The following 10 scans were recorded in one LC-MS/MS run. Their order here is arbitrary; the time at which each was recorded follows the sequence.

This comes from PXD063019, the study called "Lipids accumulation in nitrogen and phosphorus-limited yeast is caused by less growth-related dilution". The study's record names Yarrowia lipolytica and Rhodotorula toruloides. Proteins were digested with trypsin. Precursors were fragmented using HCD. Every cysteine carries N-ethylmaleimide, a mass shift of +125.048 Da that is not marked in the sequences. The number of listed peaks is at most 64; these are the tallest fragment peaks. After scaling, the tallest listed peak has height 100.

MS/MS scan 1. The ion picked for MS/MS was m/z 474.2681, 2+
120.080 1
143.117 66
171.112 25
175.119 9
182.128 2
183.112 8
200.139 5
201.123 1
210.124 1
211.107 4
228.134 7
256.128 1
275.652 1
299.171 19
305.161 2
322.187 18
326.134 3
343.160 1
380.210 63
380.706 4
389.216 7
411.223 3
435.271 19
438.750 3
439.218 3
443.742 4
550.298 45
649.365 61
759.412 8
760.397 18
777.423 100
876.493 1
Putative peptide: AVQVDLFR (prob. 99%)
Fragment assignments: F immonium (120.080) | a2+ (143.117) | b2+ (171.112) | y1+ (175.119) | int VQ-CO (200.139) | int VQ (228.134) | y4++ (275.652) | b3+ (299.171) | y2-NH3+ (305.161) | y2+ (322.187) | int QVD (343.160) | y6-H2O++ (380.210) | y6-NH3++ (380.706) | y6++ (389.216) | y3+ (435.271) | y7++ (438.750) | y4+ (550.298) | y5+ (649.365) | y6-H2O+ (759.412) | y6-NH3+ (760.397) | y6+ (777.423) | y7+ (876.493)
Elution time: 58.7 minutes

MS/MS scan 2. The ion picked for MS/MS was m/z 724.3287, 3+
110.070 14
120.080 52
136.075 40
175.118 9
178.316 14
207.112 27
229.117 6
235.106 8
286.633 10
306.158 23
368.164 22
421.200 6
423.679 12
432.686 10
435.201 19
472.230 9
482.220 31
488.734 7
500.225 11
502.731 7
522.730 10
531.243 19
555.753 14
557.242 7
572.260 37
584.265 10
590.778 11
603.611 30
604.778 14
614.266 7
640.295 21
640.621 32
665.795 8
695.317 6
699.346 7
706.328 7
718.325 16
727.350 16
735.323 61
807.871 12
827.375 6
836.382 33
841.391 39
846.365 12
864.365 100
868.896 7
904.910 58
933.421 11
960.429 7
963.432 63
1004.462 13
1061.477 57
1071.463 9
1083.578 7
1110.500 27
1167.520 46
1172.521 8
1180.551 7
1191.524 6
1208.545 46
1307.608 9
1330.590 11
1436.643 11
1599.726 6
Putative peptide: SFQHGGINYGFVEYHEMR (prob. 99%)
Fragment assignments: H immonium (110.070) | F immonium (120.080) | Y immonium (136.075) | y1+ (175.118) | a2+ (207.112) | int VE (229.117) | b2+ (235.106) | y4++ (286.633) | y2+ (306.158) | y5++ (368.164) | b8++ (421.200) | y6-H2O++ (423.679) | y6++ (432.686) | y3+ (435.201) | a4+ (472.230) | y7++ (482.220) | b4+ (500.225) | b9++ (502.731) | b10-NH3++ (522.730) | b10++ (531.243) | y8++ (555.753) | b5+ (557.242) | y4+ (572.260) | y9++ (584.265) | y15+++ (603.611) | b11++ (604.778) | b6+ (614.266) | y10++ (665.795) | y17+++ (695.317) | precursor-H2O+++ (718.325) | b7+ (727.350) | y5+ (735.323) | y13++ (807.871) | y14-H2O++ (827.375) | y14++ (836.382) | b8+ (841.391) | y6+ (864.365) | b15++ (868.896) | y15++ (904.910) | b16++ (933.421) | y16-NH3++ (960.429) | y7+ (963.432) | b9+ (1004.462) | b10+ (1061.477) | y8+ (1110.500) | y9+ (1167.520) | a11+ (1180.551) | b11-NH3+ (1191.524) | b11+ (1208.545) | b12+ (1307.608) | y10+ (1330.590) | b13+ (1436.643) | b14+ (1599.726)
Elution time: 52.8 minutes

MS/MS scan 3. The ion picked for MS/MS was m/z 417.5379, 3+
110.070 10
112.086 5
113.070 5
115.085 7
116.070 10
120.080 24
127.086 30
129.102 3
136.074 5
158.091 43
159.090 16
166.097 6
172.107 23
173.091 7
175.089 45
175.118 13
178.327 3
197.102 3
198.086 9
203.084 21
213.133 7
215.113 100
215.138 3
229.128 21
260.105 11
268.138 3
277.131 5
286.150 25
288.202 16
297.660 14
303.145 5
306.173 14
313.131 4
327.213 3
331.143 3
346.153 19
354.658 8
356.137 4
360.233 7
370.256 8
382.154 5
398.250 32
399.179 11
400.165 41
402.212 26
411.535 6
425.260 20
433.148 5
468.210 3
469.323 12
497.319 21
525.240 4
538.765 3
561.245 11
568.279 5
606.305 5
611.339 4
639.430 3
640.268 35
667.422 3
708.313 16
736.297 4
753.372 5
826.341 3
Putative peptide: (pyro)-QREQDWHLR (prob. 99%)
Fragment assignments: H immonium (110.070) | R-NH3 immonium (112.086) | y1-NH3+ (158.091) | W immonium (159.090) | y1+ (175.118) | y3++ (213.133) | b2+ (268.138) | y2+ (288.202) | y4-NH3++ (297.660) | y4++ (306.173) | precursor-H2O+++ (411.535) | y3+ (425.260) | b4+ (525.240) | y4+ (611.339) | b5+ (640.268) | b6+ (826.341)
Elution time: 34.4 minutes

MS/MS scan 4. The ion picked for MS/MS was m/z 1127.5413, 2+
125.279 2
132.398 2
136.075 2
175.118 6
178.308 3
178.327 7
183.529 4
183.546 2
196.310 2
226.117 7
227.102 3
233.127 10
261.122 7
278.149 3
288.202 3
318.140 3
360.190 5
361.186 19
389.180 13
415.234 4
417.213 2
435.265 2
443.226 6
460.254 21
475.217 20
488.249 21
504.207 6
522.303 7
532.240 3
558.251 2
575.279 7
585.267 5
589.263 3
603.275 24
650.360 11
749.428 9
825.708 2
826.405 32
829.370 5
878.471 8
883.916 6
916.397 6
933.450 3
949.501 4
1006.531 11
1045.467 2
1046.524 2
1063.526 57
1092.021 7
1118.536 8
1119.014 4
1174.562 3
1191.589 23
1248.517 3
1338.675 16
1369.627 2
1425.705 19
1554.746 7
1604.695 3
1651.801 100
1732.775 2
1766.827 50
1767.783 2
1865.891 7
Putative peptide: AGPYVDPESFQGGAEVQSFLR (prob. 99%)
Fragment assignments: Y immonium (136.075) | y1+ (175.118) | b3+ (226.117) | int PE (227.102) | int PY-CO (233.127) | int PY (261.122) | y2+ (288.202) | int PYV (360.190) | a4+ (361.186) | b4+ (389.180) | int GPYV (417.213) | a5+ (460.254) | int PYVD (475.217) | b5+ (488.249) | y4+ (522.303) | a6+ (575.279) | b6-H2O+ (585.267) | int PESFQ (589.263) | b6+ (603.275) | y5+ (650.360) | y6+ (749.428) | y15++ (826.405) | b8+ (829.370) | y7+ (878.471) | y16++ (883.916) | b9+ (916.397) | y17++ (933.450) | y8+ (949.501) | y9+ (1006.531) | b10-H2O+ (1045.467) | y10-NH3+ (1046.524) | y20++ (1092.021) | precursor-H2O++ (1118.536) | precursor-NH3++ (1119.014) | y12+ (1338.675) | y13+ (1425.705) | y14+ (1554.746) | y15+ (1651.801) | b17+ (1732.775) | y16+ (1766.827) | y17+ (1865.891)
Elution time: 79.4 minutes

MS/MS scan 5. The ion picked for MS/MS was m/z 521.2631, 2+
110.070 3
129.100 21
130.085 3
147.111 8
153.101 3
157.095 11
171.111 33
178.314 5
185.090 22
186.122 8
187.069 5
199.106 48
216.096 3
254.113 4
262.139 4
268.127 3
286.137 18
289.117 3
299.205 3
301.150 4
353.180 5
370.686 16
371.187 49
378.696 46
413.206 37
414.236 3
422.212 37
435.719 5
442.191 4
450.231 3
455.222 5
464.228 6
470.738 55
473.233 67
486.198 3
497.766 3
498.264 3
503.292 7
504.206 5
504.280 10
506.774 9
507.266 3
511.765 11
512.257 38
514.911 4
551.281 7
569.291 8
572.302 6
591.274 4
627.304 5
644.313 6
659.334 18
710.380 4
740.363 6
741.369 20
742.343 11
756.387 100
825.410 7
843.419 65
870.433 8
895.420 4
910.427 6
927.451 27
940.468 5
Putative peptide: TPSPSVPNDK (prob. 99%)
Fragment assignments: y1-H2O+ (129.100) | y1-NH3+ (130.085) | y1+ (147.111) | int PS-CO (157.095) | a2+ (171.111) | int PS (185.090) | b2+ (199.106) | y2+ (262.139) | b3-H2O+ (268.127) | b3+ (286.137) | y7++ (378.696) | y8-H2O++ (413.206) | y8++ (422.212) | y4-H2O+ (455.222) | y9++ (470.738) | y4+ (473.233) | precursor-H2O++ (512.257) | b6-H2O+ (551.281) | b6+ (569.291) | y5+ (572.302) | y6+ (659.334) | y7+ (756.387) | y8-H2O+ (825.410) | y8+ (843.419) | b9+ (895.420) | y9+ (940.468)
Elution time: 22.7 minutes

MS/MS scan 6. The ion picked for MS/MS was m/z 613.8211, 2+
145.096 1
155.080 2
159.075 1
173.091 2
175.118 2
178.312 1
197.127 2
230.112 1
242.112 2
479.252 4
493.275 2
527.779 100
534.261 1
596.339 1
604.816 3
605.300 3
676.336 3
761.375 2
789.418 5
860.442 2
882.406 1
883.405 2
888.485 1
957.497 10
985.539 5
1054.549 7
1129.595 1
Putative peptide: ATPPVQEESIR (prob. 99%)
Fragment assignments: a2+ (145.096) | b2-H2O+ (155.080) | b2+ (173.091) | y1+ (175.118) | int PV (197.127) | y8++ (479.252) | y9++ (527.779) | precursor-H2O++ (604.816) | precursor-NH3++ (605.300) | y6+ (761.375) | y7+ (860.442) | y8+ (957.497) | y9+ (1054.549)
Elution time: 32.1 minutes

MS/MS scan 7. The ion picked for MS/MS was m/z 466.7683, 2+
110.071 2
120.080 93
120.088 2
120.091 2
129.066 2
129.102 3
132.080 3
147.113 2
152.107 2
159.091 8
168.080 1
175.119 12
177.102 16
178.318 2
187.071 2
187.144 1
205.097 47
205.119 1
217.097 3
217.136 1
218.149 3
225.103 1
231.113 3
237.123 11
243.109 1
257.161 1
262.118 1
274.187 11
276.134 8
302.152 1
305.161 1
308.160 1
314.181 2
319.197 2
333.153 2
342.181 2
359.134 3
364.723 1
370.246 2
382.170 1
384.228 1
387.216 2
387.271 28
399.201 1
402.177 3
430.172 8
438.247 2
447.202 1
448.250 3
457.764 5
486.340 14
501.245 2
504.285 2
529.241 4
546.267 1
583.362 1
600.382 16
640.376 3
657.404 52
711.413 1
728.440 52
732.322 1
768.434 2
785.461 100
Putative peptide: FGAGNVLVR (prob. 99%)
Fragment assignments: F immonium (120.080) | int GA (129.066) | y1+ (175.119) | a2+ (177.102) | b2+ (205.097) | int AGN (243.109) | y2-NH3+ (257.161) | y2+ (274.187) | b3+ (276.134) | a4+ (305.161) | b4+ (333.153) | y7++ (364.723) | y3-NH3+ (370.246) | y3+ (387.271) | b5-NH3+ (430.172) | b5+ (447.202) | precursor-H2O++ (457.764) | y4+ (486.340) | b6-NH3+ (529.241) | b6+ (546.267) | y5+ (600.382) | y6-NH3+ (640.376) | y6+ (657.404) | y7-NH3+ (711.413) | y7+ (728.440) | y8-NH3+ (768.434) | y8+ (785.461)
Elution time: 46.3 minutes

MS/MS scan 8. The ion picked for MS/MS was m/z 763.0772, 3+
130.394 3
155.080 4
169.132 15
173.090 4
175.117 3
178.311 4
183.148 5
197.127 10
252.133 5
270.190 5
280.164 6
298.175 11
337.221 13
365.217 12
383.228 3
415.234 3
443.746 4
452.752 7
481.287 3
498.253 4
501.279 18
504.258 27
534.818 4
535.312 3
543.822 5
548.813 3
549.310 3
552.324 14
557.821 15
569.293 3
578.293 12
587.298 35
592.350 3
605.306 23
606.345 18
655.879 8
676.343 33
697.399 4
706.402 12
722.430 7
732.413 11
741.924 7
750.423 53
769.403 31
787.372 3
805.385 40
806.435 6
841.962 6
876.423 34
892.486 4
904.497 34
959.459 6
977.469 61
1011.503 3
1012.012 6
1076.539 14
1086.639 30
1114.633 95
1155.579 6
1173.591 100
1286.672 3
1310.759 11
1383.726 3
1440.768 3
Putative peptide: RLPNAPTPGPLPVTAEATPMTR (prob. 99%)
Fragment assignments: int PG (155.080) | int PV-CO (169.132) | int TA (173.090) | y1+ (175.117) | int PV (197.127) | int PGP (252.133) | b2+ (270.190) | int PVT-H2O (280.164) | int PVT (298.175) | int PGPL (365.217) | b8-H2O++ (415.234) | b9-H2O++ (443.746) | b9++ (452.752) | b4+ (481.287) | int PVTAE (498.253) | b10++ (501.279) | y4+ (504.258) | b11-H2O++ (548.813) | b11-NH3++ (549.310) | b5+ (552.324) | b11++ (557.821) | int PVTAEA (569.293) | y11-H2O++ (578.293) | y11++ (587.298) | y5+ (605.306) | b12++ (606.345) | b13++ (655.879) | y6+ (676.343) | b14-H2O++ (697.399) | b14++ (706.402) | a7+ (722.430) | b7-H2O+ (732.413) | b15++ (741.924) | b7+ (750.423) | y15++ (769.403) | y7-H2O+ (787.372) | y7+ (805.385) | b17++ (841.962) | y8+ (876.423) | b18++ (892.486) | b9+ (904.497) | y9-H2O+ (959.459) | y9+ (977.469) | y10+ (1076.539) | a11+ (1086.639) | b11+ (1114.633) | y11-H2O+ (1155.579) | y11+ (1173.591) | y12+ (1286.672) | b13+ (1310.759) | y13+ (1383.726)
Elution time: 61.4 minutes

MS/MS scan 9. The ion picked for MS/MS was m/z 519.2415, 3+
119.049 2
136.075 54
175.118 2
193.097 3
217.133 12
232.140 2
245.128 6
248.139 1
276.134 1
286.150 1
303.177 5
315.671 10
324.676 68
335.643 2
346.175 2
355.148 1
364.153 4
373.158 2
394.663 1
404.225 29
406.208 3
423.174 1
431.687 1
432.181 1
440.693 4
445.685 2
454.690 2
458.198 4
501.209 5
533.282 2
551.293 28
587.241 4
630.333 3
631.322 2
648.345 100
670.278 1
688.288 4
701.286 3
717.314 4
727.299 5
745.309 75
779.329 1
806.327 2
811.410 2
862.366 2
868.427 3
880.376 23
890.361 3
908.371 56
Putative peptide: ERGDETGYPFTAGR (prob. 99%)
Fragment assignments: Y immonium (136.075) | y1+ (175.118) | int PF-CO (217.133) | y2+ (232.140) | int PF (245.128) | b2+ (286.150) | y3+ (303.177) | y6-H2O++ (315.671) | y6++ (324.676) | b6-H2O++ (335.643) | int PFT (346.175) | b7-H2O++ (364.153) | b7++ (373.158) | y4+ (404.225) | y7++ (406.208) | b8-H2O++ (445.685) | b8++ (454.690) | b4+ (458.198) | y5-H2O+ (533.282) | y5+ (551.293) | b5+ (587.241) | y6-H2O+ (630.333) | y6-NH3+ (631.322) | y6+ (648.345) | b6-H2O+ (670.278) | b6+ (688.288) | a7+ (717.314) | b7-H2O+ (727.299) | b7+ (745.309) | y7+ (811.410) | y8+ (868.427) | a8+ (880.376) | b8-H2O+ (890.361) | b8+ (908.371)
Elution time: 37.1 minutes

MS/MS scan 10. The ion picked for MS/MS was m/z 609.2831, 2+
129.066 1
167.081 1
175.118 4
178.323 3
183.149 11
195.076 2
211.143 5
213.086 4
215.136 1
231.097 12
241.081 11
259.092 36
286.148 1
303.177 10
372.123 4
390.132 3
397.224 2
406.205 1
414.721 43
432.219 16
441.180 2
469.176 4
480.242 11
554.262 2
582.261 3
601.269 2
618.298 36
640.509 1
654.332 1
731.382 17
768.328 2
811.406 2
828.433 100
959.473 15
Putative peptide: EEMPLWEQR (prob. 99%)
Fragment assignments: y1+ (175.118) | int PL-CO (183.149) | int PL (211.143) | a2+ (231.097) | b2-H2O+ (241.081) | b2+ (259.092) | y2-NH3+ (286.148) | y2+ (303.177) | b3-H2O+ (372.123) | b3+ (390.132) | int PLW (397.224) | y6-NH3++ (406.205) | y6++ (414.721) | y3+ (432.219) | b4-H2O+ (469.176) | y7++ (480.242) | b5-H2O+ (582.261) | y4-NH3+ (601.269) | y4+ (618.298) | y5+ (731.382) | y6-NH3+ (811.406) | y6+ (828.433) | y7+ (959.473)
Elution time: 54.0 minutes